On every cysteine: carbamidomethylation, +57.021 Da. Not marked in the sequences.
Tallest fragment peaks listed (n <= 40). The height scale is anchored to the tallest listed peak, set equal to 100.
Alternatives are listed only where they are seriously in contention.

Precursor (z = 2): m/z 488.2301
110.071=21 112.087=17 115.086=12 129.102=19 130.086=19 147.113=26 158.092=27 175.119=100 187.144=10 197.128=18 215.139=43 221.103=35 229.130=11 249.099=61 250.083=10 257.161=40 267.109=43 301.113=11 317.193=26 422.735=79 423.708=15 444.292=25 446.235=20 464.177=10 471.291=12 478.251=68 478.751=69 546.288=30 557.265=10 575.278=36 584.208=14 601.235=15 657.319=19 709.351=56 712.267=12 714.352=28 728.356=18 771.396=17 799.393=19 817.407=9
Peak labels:
Imm-H 110.071
y1-H2O 129.102
y1-NH3 130.086
y1 147.113
b2-H2O 249.099
b2 267.109
internal GDQ 301.113
y7(2+) 423.708
internal YGDQ 464.177
y5 546.288
b5-H2O 584.208
y6 709.351
b6-H2O 712.267
Rank 1: EHYGDQVK
Assignment confidence: 0.99
Theoretical neutral mass: 974.4458 Da; Matched intensity: 30%; Bonds covered: 4 of 7; Measured neutral mass: 974.446 Da; Residues whose order the peaks leave open: G4-V7
Probable second peptide in the scan: ELREEAAR (2+, m/z 487.26): y1 175.119, y3 317.193, y4 446.235, y5 575.278, b5 657.319, b6 728.356, b7 799.393

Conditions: Protease for the digest: trypsin. Instrument used: Orbitrap Exploris 480. Fragmentation used: HCD.